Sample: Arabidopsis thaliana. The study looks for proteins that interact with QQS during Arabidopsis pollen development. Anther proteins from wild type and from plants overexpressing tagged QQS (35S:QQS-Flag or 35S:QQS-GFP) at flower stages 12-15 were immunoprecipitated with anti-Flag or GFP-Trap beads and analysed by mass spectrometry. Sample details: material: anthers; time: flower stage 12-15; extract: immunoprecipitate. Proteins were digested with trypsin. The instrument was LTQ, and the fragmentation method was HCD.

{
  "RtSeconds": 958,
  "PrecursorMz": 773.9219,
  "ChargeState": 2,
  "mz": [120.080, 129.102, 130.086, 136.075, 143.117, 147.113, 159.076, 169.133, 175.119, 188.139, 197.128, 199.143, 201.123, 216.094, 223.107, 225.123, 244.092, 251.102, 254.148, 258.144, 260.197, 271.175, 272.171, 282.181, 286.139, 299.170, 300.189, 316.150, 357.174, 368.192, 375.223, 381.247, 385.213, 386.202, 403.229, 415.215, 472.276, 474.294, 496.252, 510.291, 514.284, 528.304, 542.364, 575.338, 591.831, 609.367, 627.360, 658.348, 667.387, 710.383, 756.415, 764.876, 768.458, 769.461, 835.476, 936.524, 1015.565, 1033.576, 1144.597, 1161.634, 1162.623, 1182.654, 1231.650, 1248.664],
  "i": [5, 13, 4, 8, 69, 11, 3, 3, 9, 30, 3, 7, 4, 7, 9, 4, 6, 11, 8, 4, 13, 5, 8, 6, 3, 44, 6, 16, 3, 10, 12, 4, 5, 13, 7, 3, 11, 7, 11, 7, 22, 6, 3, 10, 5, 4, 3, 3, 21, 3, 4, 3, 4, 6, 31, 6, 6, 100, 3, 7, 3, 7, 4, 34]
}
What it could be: {"[Carbamidomethyl]-LQSQPTPAPGQLPR": 0.70}
Observed mass: 1545.829 Da
Ion assignments:
1033.576	y10
143.117	a1
299.170	b2
1248.664	y12
835.476	y8
667.387	y6
386.202	b3
496.252	b4-H2O
368.192	b3-H2O
175.119	y1
272.171	y2
1161.634	y11
936.524	y9
1015.565	y10-H2O
271.175	a2
1231.650	y12-NH3